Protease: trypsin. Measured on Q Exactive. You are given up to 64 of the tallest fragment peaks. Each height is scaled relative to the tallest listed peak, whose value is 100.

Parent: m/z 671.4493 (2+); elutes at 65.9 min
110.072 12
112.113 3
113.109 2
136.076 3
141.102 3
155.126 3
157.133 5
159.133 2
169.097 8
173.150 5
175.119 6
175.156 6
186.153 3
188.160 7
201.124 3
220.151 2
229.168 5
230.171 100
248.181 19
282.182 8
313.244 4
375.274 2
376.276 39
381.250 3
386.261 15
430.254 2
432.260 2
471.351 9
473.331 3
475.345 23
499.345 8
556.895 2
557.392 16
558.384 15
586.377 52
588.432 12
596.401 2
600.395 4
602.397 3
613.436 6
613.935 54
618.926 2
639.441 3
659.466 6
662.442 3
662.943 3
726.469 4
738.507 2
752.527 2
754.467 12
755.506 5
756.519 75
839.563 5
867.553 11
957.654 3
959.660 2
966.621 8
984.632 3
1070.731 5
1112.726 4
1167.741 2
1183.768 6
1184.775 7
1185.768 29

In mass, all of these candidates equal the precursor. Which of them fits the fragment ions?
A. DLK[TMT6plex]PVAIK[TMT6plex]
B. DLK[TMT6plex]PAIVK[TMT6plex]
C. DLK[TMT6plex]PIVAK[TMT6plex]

Answer: B
Totals of matched b and y ions: 7 for A, 11 for B and 7 for C.

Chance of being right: 99%
Fragment assignments:
  376.276 y1+ +K[TMT6plex]
  475.345 y2+ +V
  588.432 y3+ +I
  659.466 y4+ +A
  756.519 y5+ +P
  557.392 y6++ +K[TMT6plex]
  613.935 y7++ +L
  586.377 b3+ +DLK[TMT6plex]
  754.467 b5+ +PA
  867.553 b6+ +I
  966.621 b7+ +V
  201.124 a2+
  558.384 a3+
  726.469 a5+
  662.442 precursor-H2O++
  141.102 int. PA-CO
  169.097 int. PA
  282.182 int. PAI
  381.250 int. PAIV
  471.351 int. LK[TMT6plex]
  639.441 int. LK[TMT6plex]PA
  230.171 tag ion
  662.943 precursor-H2O++ iso1